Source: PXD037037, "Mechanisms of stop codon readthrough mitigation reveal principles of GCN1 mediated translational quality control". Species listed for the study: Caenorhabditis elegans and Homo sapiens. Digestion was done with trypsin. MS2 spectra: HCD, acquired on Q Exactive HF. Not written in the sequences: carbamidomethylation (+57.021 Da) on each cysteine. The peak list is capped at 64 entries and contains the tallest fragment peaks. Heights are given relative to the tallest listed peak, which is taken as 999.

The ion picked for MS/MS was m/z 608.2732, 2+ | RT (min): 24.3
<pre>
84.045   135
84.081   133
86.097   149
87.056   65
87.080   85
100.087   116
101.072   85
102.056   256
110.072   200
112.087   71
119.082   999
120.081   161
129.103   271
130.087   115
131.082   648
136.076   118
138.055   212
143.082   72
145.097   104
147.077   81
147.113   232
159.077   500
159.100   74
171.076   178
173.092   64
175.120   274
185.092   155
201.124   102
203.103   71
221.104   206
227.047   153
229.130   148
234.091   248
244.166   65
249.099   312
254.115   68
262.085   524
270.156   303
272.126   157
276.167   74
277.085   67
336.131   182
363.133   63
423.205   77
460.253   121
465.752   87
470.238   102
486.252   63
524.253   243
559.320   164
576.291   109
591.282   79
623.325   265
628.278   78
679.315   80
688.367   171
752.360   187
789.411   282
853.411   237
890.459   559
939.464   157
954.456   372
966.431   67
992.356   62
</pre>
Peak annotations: 890.459 (y8-CH4SO) | 262.085 (b2) | 954.456 (y8) | 789.411 (y7-CH4SO) | 175.120 (y1) | 623.325 (y5) | 102.056 (Imm-E) | 234.091 (a2) | 524.253 (y4) | 853.411 (y7) | 752.360 (y6) | 688.367 (y6-CH4SO) | 559.320 (y5-CH4SO) | 84.045 (Imm-E-H2O) | 460.253 (y4-CH4SO) | 423.205 (y3) | 276.167 (y2) | 112.087 (Imm-R-NH3) | 363.133 (b3)
Putative IDs:
- TCTTEVTM(+15.99)TR [secure, 99%]
Elemental formula: C46H82N14O20S2; Monoisotopic mass: 1214.5271 Da; Precursor mass error: +3.9 ppm; Bond coverage: 8 of 9; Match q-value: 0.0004; Protein: OCIA domain-containing protein (CELE_F48C1.6, O01572); Location: 48-57